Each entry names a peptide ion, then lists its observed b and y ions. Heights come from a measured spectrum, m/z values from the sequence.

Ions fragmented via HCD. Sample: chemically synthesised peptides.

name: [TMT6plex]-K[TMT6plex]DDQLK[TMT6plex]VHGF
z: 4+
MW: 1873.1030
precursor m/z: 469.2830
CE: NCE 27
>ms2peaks
166.086   50 <y(1)>
223.108   90 <y(2)>
351.731   50 <b(2)++>
360.167   150 <y(3)>
408.750   20 <y(5)++>
409.245   160 <b(3)++>
459.235   30 <y(4)>
465.292   90 <y(6)++>
472.632   539 <b(6)+++>
505.655   999 <b(7)+++>
529.321   30 <y(7)++>
529.816   40 <b(5)++>
551.341   250 <b(8)+++>
570.349   20 <b(9)+++>
586.835   20 <y(8)++>

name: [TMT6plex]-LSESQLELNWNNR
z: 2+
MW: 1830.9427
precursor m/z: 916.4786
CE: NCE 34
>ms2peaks
175.119   420 <y(1)>
289.162   90 <y(2)>
343.254   999 <b(1)>
403.205   140 <y(3)>
430.286   370 <b(2)>
559.329   549 <b(3)>
589.284   220 <y(4)>
646.361   240 <b(4)>
703.327   250 <y(5)>
774.419   519 <b(5)>
816.411   500 <y(6)>
887.504   370 <b(6)>
945.454   220 <y(7)>
1016.546   619 <b(7)>
1058.538   180 <y(8)>
1129.630   220 <b(8)>
1186.596   100 <y(9)>
1243.673   220 <b(9)>
1273.628   250 <y(10)>
1402.671   50 <y(11)>
1489.703   230 <y(12)>

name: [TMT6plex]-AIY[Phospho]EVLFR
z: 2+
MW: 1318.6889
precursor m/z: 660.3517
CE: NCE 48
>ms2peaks
175.119   999 <y(1)>
301.207   749 <b(1)>
322.187   300 <y(2)>
414.291   589 <b(2)>
435.271   180 <y(3)>
534.340   190 <y(4)>
657.321   370 <b(3)>
663.382   60 <y(5)>
786.364   639 <b(4)>
885.432   170 <b(5)>
906.412   50 <y(6)>
998.516   10 <b(6)>
1019.496   20 <y(7)>

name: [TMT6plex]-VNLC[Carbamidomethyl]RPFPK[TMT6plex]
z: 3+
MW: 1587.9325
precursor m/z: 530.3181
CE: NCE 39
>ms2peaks
237.168   80 <y(2)++>
329.239   130 <b(1)>
359.228   10 <y(4)++>
376.276   150 <y(1)>
436.752   340 <b(5)++>
443.282   240 <b(2)>
473.328   999 <y(2)>
485.279   20 <b(6)++>
517.294   30 <y(6)++>
556.366   260 <b(3)>
558.813   50 <b(7)++>
573.836   30 <y(7)++>
607.339   10 <b(8)++>
620.397   90 <y(3)>
630.858   190 <y(8)++>
872.497   10 <b(5)>

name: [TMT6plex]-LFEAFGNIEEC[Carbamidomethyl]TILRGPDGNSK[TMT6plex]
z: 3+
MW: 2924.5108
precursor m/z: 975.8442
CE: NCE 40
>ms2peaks
289.179   10 <y(3)++>
343.254   999 <b(1)>
376.276   290 <y(1)>
452.240   20 <y(7)++>
463.308   240 <y(2)>
490.323   490 <b(2)>
530.291   40 <y(8)++>
577.351   60 <y(3)>
586.833   50 <y(9)++>
619.365   989 <b(3)>
634.372   969 <y(4)>
643.375   40 <y(10)++>
690.402   739 <b(4)>
693.899   30 <y(11)++>
749.399   80 <y(5)>
773.914   140 <y(12)++>
837.471   350 <b(5)>
846.452   210 <y(6)>
894.492   260 <b(6)>
902.957   40 <y(14)++>
903.473   609 <y(7)>
959.499   50 <y(15)++>
1008.535   629 <b(7)>
1012.030   40 <b(15)++>
1016.520   40 <y(16)++>
1045.031   110 <y(17)++>
1059.574   50 <y(8)>
1118.565   100 <y(18)++>
1121.619   180 <b(8)>
1146.580   170 <b(18)++>
1154.084   110 <y(19)++>
1218.605   50 <y(20)++>
1250.662   130 <b(9)>
1292.139   80 <y(21)++>
1379.704   70 <b(10)>
1539.735   20 <b(11)>
1546.821   30 <y(12)>
1640.783   20 <b(12)>
1675.864   50 <y(13)>
1804.906   40 <y(14)>
1866.951   20 <b(14)>

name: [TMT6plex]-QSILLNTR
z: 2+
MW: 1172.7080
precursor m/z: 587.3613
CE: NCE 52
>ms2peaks
175.119   569 <y(1)>
276.167   140 <y(2)>
358.229   569 <b(1)>
390.210   50 <y(3)>
445.261   999 <b(2)>
503.294   70 <y(4)>
558.345   490 <b(3)>
616.378   30 <y(5)>
671.429   160 <b(4)>
729.462   20 <y(6)>
784.513   10 <b(5)>
816.494   20 <y(7)>

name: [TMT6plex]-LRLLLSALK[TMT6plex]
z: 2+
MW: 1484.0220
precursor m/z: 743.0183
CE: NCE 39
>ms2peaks
343.254   380 <b(1)>
376.276   999 <y(1)>
489.360   270 <y(2)>
499.355   300 <b(2)>
555.384   80 <b(8)++>
560.397   180 <y(3)>
571.895   80 <y(8)++>
647.429   340 <y(4)>
725.523   200 <b(4)>
760.513   210 <y(5)>
873.597   200 <y(6)>
986.681   210 <y(7)>
996.677   160 <b(7)>
1109.761   190 <b(8)>

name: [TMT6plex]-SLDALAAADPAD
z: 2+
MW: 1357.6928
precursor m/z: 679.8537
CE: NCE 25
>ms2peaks
205.082   20 <y(2)>
302.135   999 <y(3)>
417.162   160 <y(4)>
488.199   20 <y(5)>
545.313   40 <b(3)>
559.236   30 <y(6)>
616.350   40 <b(4)>
630.273   20 <y(7)>
729.434   150 <b(5)>
800.472   180 <b(6)>
871.509   130 <b(7)>
942.546   210 <b(8)>
1057.573   799 <b(9)>